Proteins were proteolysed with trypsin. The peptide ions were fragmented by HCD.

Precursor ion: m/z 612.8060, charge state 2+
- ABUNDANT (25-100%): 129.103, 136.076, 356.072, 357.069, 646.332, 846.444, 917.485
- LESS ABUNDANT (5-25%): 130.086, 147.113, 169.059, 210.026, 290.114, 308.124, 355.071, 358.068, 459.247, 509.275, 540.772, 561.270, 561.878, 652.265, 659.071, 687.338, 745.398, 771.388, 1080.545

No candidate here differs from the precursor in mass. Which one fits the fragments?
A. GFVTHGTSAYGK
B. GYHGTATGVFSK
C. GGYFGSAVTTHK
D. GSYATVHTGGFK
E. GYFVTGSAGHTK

(D)
For the b and y ions, the match counts are 1 for A, 1 for B, 1 for C, 10 for D and 1 for E.

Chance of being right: 99%
Peaks accounted for: y1-18 = 129.103, y1-17 = 130.086, immonium Y = 136.076, y1 = 147.113, b3-18 = 290.114, b3 = 308.124, y9^2 = 459.247, y5 = 509.275, y10^2 = 540.772, b6-18 = 561.270, y6 = 646.332, y7 = 745.398, y8 = 846.444, y9 = 917.485, y10 = 1080.545